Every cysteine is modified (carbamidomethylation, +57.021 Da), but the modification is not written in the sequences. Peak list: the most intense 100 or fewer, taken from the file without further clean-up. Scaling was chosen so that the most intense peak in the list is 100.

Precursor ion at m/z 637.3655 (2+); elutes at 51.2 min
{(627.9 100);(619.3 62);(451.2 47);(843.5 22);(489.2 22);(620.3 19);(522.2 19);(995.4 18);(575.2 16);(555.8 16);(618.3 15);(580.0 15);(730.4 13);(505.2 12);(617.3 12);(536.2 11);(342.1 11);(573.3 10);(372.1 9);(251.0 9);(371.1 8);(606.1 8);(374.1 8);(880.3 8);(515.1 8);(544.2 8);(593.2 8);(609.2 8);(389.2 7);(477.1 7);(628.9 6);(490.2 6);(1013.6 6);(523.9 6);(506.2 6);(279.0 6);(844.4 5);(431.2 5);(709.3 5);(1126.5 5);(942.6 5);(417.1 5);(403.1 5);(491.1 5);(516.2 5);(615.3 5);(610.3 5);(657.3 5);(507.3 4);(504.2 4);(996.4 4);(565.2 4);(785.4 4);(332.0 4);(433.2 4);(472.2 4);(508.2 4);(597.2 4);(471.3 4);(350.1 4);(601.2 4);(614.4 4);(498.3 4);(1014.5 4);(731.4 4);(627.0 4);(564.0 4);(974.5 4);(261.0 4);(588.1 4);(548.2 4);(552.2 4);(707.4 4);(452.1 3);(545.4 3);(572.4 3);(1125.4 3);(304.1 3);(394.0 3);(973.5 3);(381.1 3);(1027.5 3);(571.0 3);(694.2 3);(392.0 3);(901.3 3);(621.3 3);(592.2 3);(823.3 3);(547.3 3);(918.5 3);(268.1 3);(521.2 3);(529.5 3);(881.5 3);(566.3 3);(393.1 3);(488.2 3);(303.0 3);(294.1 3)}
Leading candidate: YPAVILKGEGAR (confidence 99%)
Calculated monoisotopic mass: 1272.7190 Da
Bonds covered: 8 of 11
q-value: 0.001
Protein match: Fe-S cluster assembly protein SufB (HNR31_002442, A0A7V9Z7T6)
Neutral mass: 1272.716 Da
Stretches of unproven order: G8-E9, G10-R12
Fragment assignments: y_3 +GAR = 303.0, y_5 +GE = 489.2, y_6 +K = 617.3, y_7 +L = 730.4, y_8 +I = 843.5, y_9 +V = 942.6, y_10 +A = 1013.6, y_11²⁺ +P = 555.8, b_2 +YP = 261.0, b_3 +A = 332.0, b_4 +V = 431.2, b_5 +I = 544.2, b_6 +L = 657.3, b_7 +K = 785.4, a_3 = 304.1, y_5 isotope = 490.2, b_5 isotope = 545.4, y_7 isotope = 731.4, y_8 isotope = 844.4, y_10 isotope = 1014.5

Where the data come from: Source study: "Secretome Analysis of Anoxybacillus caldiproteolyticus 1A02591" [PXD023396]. The sample was obtained from Thermaerobacillus caldiproteolyticus. The enzyme used for digestion was trypsin. Fragmentation by CID; spectra measured on LTQ Orbitrap Elite. Expect fragment mass errors of up to 0.5 m/z.